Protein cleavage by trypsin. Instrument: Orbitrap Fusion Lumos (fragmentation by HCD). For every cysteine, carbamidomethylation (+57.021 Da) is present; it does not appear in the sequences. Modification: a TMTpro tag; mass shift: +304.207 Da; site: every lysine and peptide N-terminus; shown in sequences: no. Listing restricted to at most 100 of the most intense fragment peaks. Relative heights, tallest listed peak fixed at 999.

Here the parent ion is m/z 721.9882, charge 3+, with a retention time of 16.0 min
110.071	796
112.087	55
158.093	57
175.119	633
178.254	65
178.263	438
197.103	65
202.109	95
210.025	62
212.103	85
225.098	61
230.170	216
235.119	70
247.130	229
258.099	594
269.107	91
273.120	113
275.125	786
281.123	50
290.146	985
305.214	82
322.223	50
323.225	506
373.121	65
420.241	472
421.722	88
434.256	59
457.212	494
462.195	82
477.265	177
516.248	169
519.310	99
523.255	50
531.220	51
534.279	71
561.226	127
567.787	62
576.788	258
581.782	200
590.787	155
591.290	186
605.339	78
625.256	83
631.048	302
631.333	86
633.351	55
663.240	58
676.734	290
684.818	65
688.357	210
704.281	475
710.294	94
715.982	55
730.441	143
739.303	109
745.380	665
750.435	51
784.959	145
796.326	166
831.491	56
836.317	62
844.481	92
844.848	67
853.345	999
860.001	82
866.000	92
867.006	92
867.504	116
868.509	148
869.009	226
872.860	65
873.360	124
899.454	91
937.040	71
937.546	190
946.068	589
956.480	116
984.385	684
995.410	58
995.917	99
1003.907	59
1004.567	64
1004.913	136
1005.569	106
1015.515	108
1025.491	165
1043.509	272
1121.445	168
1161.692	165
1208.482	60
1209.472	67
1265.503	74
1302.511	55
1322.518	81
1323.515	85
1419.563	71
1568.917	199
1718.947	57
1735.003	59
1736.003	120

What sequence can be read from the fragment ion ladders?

Neutral precursor mass: 2162.943 Da, from m/z 721.9882 at charge 3+.

y-ion series, C-terminus onward, starting at 19.018 (water plus a proton):
y1 175.119: +156.101 = R
y2 290.146: +115.027 = D
y4 462.195: +172.049 = maybe D + G; order not shown
y5 625.256: +163.061 = Y
y6 739.303: +114.047 = N
y7 796.326: +57.023 = G
y8 853.345: +57.019 = G
y9 984.385: +131.040 = M
y10 1121.445: +137.060 = H
y11 1208.482: +87.037 = S
y12 1265.503: +57.021 = G
y13 1322.518: +57.015 = G
y14 1419.563: +97.045 = P
Taking the last y ion from MH+ leaves 744.39 = a gap that this step does not resolve

The b-ion series, read from the N-terminus, with a start of 1.007 (one proton):
b1 420.241: +419.234 = D with the terminal +304.21
b2 477.265: +57.024 = G
b4 631.333: +154.068 = maybe G + P; order not shown
b5 688.357: +57.024 = G
b6 745.380: +57.023 = G
b8 899.454: +154.074 = maybe G + P; order not shown
b9 956.480: +57.026 = G
b10 1043.509: +87.029 = S

So far the sequence reads DG<154.068>GGPGGSHMGGNY<172.049>DR, with masses in place of the unread parts.

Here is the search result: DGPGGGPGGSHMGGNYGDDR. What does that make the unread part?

PG accounts for the 154.068 gap (calc. 154.074).
GD accounts for the 172.049 gap (calc. 172.048).
Peptide mass: 2162.936 Da (calculated).

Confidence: 0.99
Peak identities:
mz,ion
110.071,imm H
112.087,imm R-NH3
158.093,y1-NH3
175.119,y1
197.103,SH-CO internal
212.103,GPG internal
225.098,SH internal
269.107,HM internal
273.120,y2-NH3
290.146,y2
305.214,tag ion
420.241,b1
462.195,y4
477.265,b2
561.226,y10++
581.782,b11-H2O++
590.787,b11++
591.290,b11++ isotope
625.256,y5
631.333,b4
684.818,b13++
688.357,b5
710.294,y14++
715.982,precursor-H2O+++
739.303,y6
745.380,b6
796.326,y7
836.317,y8-NH3
853.345,y8
872.860,y19++
873.360,y19++ isotope
899.454,b8
956.480,b9
984.385,y9
1015.515,a10
1025.491,b10-H2O
1043.509,b10
1121.445,y10
1208.482,y11
1265.503,y12
1322.518,y13
1323.515,y13 isotope
1419.563,y14